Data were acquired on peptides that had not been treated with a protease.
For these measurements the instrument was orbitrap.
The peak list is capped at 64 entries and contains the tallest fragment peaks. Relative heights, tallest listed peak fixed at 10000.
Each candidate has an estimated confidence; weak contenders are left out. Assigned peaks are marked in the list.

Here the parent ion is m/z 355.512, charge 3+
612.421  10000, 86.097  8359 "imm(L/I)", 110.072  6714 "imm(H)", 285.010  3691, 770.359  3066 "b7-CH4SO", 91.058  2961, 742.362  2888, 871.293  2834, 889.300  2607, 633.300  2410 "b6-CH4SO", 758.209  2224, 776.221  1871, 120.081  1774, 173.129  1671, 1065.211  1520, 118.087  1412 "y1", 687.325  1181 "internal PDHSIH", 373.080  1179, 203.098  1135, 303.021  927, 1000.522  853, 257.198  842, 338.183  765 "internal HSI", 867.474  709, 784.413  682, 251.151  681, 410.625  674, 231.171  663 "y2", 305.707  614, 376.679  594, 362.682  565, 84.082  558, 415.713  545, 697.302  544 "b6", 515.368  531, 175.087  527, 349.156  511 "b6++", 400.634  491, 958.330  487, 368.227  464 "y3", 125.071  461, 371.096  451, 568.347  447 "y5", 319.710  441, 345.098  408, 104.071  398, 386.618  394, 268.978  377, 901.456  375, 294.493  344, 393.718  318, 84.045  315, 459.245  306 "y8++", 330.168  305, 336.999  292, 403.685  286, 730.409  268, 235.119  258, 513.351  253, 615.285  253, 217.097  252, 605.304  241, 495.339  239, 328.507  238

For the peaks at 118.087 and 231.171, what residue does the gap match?
gap=113.084; residue=leucine or isoleucine (L/I); residue mass=113.084

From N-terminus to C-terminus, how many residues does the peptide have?
The peptide is 9 residues long.

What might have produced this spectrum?
M(ox)PDHSIHLV (95%)

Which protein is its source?
F-box/WD repeat-containing protein 2 (FBXW2, Q9UKT8), residues 440 to 448.

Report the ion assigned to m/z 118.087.
m/z 118.087 = y1; the last residue (V), charge 1+.